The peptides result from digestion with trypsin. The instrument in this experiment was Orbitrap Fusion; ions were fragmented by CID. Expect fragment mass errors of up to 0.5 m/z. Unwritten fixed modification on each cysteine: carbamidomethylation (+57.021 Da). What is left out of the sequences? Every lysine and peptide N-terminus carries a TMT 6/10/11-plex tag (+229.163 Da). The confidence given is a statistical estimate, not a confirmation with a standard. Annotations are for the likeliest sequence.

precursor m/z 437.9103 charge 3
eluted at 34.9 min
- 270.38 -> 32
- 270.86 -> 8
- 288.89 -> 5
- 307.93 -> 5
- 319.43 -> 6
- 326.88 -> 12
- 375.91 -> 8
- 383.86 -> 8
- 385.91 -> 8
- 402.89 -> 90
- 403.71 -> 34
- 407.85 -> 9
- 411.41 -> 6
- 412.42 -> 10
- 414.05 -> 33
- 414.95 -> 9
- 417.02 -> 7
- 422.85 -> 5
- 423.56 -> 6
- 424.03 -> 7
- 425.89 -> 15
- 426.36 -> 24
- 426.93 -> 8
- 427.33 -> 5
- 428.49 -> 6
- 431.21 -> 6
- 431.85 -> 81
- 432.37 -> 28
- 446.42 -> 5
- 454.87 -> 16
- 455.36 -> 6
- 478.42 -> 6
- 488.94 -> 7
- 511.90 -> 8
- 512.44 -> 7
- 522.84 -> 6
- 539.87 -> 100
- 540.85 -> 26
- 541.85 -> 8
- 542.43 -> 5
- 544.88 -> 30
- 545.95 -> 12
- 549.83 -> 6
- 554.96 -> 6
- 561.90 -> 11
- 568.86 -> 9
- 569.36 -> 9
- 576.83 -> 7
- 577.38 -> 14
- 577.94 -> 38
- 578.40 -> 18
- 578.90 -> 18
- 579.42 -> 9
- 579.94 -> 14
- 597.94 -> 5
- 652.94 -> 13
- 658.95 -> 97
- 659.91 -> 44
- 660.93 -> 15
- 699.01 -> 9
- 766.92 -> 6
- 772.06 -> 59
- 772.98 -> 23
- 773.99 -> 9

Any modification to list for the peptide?
No.

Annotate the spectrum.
{"y4^2": 270.38, "y2": 288.89, "y5^2": 326.88, "y6^2": 383.86, "a2 or y3-NH3": 385.91, "y3": 402.89, "y3 13C": 403.71, "b2": 414.05, "b2 13C": 414.95, "precursor-H2O^3": 431.85, "b6^2": 454.87, "b7^2": 511.90, "y4": 539.87, "y4 13C": 540.85, "b3": 544.88, "b3 13C": 545.95, "b8^2": 568.86, "y5": 652.94, "b4": 658.95, "b4 13C": 659.91, "y6": 766.92, "b5": 772.06, "b5 13C": 772.98}

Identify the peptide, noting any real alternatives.
ALMNLHNNR
Reliability: fairly high